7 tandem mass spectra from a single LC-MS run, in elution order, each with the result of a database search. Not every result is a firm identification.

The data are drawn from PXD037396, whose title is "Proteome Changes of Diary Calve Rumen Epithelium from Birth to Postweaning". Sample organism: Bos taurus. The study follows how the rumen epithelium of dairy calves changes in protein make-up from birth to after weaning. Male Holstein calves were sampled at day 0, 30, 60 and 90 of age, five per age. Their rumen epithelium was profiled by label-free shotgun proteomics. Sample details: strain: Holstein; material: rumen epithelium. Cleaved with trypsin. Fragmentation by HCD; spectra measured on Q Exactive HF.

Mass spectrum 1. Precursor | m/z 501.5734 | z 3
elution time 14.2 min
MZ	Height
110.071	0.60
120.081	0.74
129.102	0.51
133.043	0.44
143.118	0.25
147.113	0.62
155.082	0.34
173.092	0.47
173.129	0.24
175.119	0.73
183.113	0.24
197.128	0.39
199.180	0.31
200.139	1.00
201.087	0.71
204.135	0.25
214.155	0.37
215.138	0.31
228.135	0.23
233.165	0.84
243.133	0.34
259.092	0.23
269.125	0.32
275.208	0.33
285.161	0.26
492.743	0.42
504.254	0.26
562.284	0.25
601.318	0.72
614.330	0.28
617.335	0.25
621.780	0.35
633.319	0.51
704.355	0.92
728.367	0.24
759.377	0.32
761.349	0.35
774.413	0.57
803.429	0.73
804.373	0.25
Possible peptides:
- IFPGNMDNN(+0.98)SHKK [0.75]
- IFPGNMDN(+0.98)NSHKK [0.05]
Too few site-determining ions to place the modification firmly.
Assignments (first sequence): 110.071 -> immonium H | 120.081 -> immonium F | 129.102 -> y(1)-18 | 147.113 -> y(1) | 233.165 -> a(2) | 269.125 -> internal PGN | 275.208 -> y(2) | 614.330 -> y(5) | 621.780 -> y(11)^2 | 728.367 -> y(6)

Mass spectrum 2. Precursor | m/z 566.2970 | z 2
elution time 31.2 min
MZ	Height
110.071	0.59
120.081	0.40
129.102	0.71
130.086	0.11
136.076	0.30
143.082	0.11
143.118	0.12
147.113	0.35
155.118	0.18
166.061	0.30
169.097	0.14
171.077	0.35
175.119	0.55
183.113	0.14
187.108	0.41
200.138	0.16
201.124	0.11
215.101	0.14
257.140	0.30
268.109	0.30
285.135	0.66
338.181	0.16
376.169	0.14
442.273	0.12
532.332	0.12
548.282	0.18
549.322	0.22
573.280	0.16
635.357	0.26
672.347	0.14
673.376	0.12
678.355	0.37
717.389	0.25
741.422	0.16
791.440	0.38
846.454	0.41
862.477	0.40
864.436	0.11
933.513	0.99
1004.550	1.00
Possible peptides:
- FHPNPMFLK via the M+1 peak [0.70]
Assignments: 110.071 -> immonium H | 120.081 -> immonium F | 129.102 -> y(1)-18 | 130.086 -> y(1)-17 | 147.113 -> y(1) | 257.140 -> a(2) | 285.135 -> b(2) | 376.169 -> internal PMF | 635.357 -> y(5) | 846.454 -> y(7)

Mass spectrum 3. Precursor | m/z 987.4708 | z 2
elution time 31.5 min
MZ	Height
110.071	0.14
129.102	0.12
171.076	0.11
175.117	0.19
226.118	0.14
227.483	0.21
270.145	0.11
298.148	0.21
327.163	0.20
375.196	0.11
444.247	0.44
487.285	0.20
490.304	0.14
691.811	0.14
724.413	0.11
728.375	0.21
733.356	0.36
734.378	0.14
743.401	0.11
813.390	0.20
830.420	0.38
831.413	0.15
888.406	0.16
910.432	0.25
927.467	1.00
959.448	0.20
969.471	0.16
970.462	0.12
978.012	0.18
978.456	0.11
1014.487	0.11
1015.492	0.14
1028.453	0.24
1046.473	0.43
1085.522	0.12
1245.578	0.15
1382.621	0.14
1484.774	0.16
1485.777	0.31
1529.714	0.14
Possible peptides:
- GVSTVFHC(+57.02)ASPPPFNNNK via the M+1 peak [0.99]
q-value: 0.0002; From protein: Sterol-4-alpha-carboxylate 3-dehydrogenase, decarboxylating (NSDHL, Q3ZBE9); Organism: Bos taurus
Assignments: 110.071 -> immonium H | 129.102 -> a(2) | 226.118 -> b(3)-18 | 327.163 -> b(4)-18 | 375.196 -> y(3) | 444.247 -> b(5) | 691.811 -> y(12)^2 | 728.375 -> b(7) | 733.356 -> y(6) | 813.390 -> y(7)-17 | 830.420 -> y(7) | 888.406 -> b(8) | 910.432 -> y(8)-17 | 927.467 -> y(8) | 959.448 -> b(9) | 978.456 -> precursor-17^2 | 1014.487 -> y(9) | 1015.492 -> y(9) iso1 | 1028.453 -> b(10)-18 | 1046.473 -> b(10) | 1085.522 -> y(10) | 1245.578 -> y(11) | 1382.621 -> y(12) | 1529.714 -> y(13)

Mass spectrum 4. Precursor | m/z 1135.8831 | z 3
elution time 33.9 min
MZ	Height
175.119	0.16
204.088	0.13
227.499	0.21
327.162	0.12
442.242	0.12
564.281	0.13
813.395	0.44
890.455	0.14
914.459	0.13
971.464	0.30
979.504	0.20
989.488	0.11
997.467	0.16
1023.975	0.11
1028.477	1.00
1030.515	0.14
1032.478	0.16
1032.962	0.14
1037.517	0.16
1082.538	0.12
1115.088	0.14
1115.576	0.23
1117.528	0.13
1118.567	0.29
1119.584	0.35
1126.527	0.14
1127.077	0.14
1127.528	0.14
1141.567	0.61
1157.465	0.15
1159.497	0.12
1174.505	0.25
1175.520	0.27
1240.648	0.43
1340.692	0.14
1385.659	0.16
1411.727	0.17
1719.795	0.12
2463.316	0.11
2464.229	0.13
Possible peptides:
- QFSHLGSQEC(+57.02)PPPASNPSAAVVLGGTPQGGGNQR via the M+3 peak [0.85]
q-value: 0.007; From protein: Zinc finger CCCH-type containing, antiviral 1 (ZC3HAV1, E1BCF8); Organism: Bos taurus
Assignments: 175.119 -> y(1) | 564.281 -> internal PPPASN | 813.395 -> y(8) | 890.455 -> y(19)^2 | 914.459 -> y(9) | 971.464 -> y(10) | 1028.477 -> y(11) | 1032.478 -> b(20)^2 | 1115.088 -> y(24)^2 | 1141.567 -> y(12) | 1157.465 -> b(10)-17 | 1174.505 -> b(10) | 1240.648 -> y(13)

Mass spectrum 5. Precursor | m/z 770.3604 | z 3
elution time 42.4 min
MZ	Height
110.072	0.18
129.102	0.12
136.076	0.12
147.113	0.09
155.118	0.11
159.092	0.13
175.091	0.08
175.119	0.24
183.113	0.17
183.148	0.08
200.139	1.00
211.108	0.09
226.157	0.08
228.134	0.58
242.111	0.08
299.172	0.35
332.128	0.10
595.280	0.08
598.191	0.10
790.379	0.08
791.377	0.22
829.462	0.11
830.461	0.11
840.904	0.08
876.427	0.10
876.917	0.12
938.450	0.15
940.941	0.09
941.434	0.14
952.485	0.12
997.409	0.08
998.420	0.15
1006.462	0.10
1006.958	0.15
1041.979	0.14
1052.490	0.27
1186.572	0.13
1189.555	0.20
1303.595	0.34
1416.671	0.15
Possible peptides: unassigned

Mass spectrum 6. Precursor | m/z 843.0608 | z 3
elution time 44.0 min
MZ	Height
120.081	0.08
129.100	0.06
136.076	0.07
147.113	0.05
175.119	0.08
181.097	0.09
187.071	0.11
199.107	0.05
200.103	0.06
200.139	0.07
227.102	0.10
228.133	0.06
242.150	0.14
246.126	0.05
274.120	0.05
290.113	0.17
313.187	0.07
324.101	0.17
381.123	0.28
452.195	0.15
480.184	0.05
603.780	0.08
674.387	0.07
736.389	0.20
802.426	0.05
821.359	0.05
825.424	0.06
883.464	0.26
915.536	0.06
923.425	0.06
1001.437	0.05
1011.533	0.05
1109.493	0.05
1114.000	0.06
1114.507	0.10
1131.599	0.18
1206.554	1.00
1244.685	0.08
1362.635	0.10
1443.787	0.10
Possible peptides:
- DALPEYSTFDMNMKPVAQEPSR via the M+1 peak [0.55]
Assignments: 120.081 -> immonium F | 136.076 -> immonium Y | 175.119 -> y(1) | 187.071 -> b(2) | 883.464 -> y(8) | 1114.000 -> y(19)^2 | 1114.507 -> y(19)^2 iso1

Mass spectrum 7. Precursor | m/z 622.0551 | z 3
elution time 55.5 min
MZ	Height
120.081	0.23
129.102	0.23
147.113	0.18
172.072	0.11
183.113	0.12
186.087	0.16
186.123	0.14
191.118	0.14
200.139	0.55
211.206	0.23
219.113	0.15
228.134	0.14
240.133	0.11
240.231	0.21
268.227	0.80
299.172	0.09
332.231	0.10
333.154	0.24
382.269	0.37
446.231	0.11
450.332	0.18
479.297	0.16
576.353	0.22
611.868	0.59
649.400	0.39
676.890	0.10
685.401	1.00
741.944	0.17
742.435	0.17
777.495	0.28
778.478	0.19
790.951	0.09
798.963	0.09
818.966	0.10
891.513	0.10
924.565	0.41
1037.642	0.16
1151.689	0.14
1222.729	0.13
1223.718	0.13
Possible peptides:
- (+210.20)-GNIFANLFKGLFGKK [0.85]
Error: +2.6 ppm; From protein: ADP-ribosylation factor 1 (ARF1, P84080); Organism: Bos taurus
Assignments: 120.081 -> immonium F | 129.102 -> y(1)-18 | 147.113 -> y(1) | 186.087 -> internal AN | 186.123 -> internal KG | 191.118 -> internal FA-28 | 200.139 -> internal NI-28 | 219.113 -> internal FA | 228.134 -> internal NI | 240.231 -> a(1) | 268.227 -> b(1) | 299.172 -> internal ANL | 332.231 -> y(3) | 333.154 -> internal FAN | 382.269 -> b(2) | 479.297 -> y(4) | 576.353 -> y(10)^2 | 611.868 -> y(11)^2 | 649.400 -> y(6) | 676.890 -> y(12)-17^2 | 685.401 -> y(12)^2 | 741.944 -> y(13)^2 | 777.495 -> y(7) | 798.963 -> y(14)^2 | 924.565 -> y(8) | 1037.642 -> y(9) | 1151.689 -> y(10) | 1222.729 -> y(11)